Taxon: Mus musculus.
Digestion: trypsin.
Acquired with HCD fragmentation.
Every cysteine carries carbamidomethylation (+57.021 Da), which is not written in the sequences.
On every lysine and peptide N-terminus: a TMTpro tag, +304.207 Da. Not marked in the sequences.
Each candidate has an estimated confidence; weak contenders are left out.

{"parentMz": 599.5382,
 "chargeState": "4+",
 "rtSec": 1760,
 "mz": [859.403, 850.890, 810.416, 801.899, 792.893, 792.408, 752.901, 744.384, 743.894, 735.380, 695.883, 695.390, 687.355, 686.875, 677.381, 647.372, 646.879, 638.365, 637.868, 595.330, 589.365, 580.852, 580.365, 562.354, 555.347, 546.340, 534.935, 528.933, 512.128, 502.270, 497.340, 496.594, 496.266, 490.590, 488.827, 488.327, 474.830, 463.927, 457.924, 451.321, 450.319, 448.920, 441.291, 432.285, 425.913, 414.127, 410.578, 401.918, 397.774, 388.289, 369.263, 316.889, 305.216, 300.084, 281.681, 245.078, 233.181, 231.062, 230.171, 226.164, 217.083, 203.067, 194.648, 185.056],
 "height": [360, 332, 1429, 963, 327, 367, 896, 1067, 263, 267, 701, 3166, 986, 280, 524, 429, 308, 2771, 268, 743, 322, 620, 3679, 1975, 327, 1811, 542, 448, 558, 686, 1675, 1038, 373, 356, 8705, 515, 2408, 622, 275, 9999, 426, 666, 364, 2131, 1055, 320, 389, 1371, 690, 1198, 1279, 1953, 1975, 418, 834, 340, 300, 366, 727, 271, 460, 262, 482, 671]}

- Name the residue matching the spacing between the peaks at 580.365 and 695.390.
  The spacing of 115.025 matches aspartate (D), whose residue mass is 115.027.

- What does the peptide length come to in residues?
  Number of residues: 12.

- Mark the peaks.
  y1 = 451.321, y1(2+) = 226.164, y2 = 580.365, y3 = 695.390, y4 = 810.416, b1(2+) = 369.263, b2(2+) = 397.774, b5(2+) = 595.330, y2-H2O = 562.354, y2-H2O(2+) = 281.681, y3-H2O = 677.381, y4-H2O = 792.408, b3-H3PO4(2+) = 432.285, b4-H3PO4(2+) = 488.827, b5-H3PO4(2+) = 546.340, b7-H3PO4(2+) = 687.355, b10-H3PO4(2+) = 859.403, internal-DD-CO = 203.067, internal-DE-CO = 217.083, internal-DD = 231.062, internal-DE = 245.078, tag ion = 305.216

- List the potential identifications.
    KGS[Phospho]LDS[Phospho]DNDDEK (99%)